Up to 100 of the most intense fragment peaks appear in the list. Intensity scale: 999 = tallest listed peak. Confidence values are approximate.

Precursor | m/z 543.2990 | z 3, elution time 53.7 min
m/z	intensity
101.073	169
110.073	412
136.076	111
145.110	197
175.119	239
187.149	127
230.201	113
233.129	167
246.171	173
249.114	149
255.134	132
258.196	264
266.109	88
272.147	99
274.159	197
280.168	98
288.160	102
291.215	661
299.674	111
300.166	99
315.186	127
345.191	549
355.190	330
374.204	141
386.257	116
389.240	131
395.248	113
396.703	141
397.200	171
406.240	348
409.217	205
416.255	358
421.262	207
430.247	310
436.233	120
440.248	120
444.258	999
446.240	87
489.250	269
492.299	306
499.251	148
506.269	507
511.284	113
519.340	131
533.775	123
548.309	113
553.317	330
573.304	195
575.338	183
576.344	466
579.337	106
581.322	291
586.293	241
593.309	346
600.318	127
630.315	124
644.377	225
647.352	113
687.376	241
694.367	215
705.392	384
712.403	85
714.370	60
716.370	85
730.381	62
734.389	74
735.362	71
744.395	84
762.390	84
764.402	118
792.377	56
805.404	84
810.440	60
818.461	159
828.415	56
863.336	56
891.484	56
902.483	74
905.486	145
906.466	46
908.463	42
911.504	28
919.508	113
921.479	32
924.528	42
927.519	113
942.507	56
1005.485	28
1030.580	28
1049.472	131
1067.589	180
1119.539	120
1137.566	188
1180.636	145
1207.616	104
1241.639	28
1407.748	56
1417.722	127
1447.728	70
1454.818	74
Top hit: (itraq4)-EAVHQTIEGLDK(itraq4)
Match probability: 99%
Monoisotopic mass: 1626.8821 Da
Intensity explained: 39%
Bond coverage: 9 of 11
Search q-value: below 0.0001
Source protein: 2,3,4,5-tetrahydropyridine-2,6-dicarboxylate N-succinyltransferase (dapD, A0A2W1K3Z8)
Residues: 30-41
Taxon: Acidithiobacillus ferrooxidans
Ion assignments:
m/z 110.073: immonium H
m/z 145.110: whole tag
m/z 280.168: y4-NH3++
m/z 291.215: y1
m/z 345.191: b2
m/z 355.190: b5++
m/z 396.703: b6-H2O++
m/z 397.200: b6-NH3++
m/z 406.240: y2
m/z 416.255: a3
m/z 436.233: int AVHQ
m/z 444.258: b3
m/z 553.317: a4
m/z 576.344: y4
m/z 581.322: b4
m/z 687.376: y5-H2O
m/z 705.392: y5
m/z 818.461: y6
m/z 902.483: y7-NH3
m/z 905.486: b7-H2O
m/z 906.466: b7-NH3
m/z 919.508: y7

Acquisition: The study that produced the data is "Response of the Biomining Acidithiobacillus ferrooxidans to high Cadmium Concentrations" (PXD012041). Derived from Acidithiobacillus ferrooxidans ATCC 53993. Enzyme used for proteolysis: trypsin. The data come from TripleTOF 5600.